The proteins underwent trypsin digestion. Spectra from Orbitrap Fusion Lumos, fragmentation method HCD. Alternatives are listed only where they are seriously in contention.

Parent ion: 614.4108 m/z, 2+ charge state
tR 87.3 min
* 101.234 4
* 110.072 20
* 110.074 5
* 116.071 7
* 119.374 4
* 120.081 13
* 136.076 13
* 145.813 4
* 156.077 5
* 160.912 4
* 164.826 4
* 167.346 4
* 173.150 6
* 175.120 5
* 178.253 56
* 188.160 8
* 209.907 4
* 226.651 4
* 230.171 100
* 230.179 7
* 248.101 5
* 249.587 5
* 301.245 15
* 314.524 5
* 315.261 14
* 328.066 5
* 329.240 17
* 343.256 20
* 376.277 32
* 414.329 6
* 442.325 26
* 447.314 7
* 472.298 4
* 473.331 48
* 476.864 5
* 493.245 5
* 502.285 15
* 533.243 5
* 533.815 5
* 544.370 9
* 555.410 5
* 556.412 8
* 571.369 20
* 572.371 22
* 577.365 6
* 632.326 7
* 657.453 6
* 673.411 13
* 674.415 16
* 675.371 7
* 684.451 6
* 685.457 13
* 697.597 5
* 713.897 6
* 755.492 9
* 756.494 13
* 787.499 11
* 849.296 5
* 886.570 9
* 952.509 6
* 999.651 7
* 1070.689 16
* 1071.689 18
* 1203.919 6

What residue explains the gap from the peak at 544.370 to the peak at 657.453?
The gap amounts to 113.083; the matching residue is leucine or isoleucine (L/I) at residue mass 113.084.

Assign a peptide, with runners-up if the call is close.
[+229.1629]-LVEIAPK[+229.1629] [0.99]

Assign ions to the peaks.
mz,ion
230.171,cleaved tag
315.261,a1+
343.256,b1+
376.277,y1+
414.329,a2+
442.325,b2+
473.331,y2+
544.370,y3+
571.369,b3+
657.453,y4+
684.451,b4+
755.492,b5+

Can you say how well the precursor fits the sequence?
That is an error of +5.4 ppm, since the calculated m/z is 614.4075.

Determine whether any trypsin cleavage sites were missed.
It has none.

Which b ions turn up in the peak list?
b1, b2, b3, b4 and b5.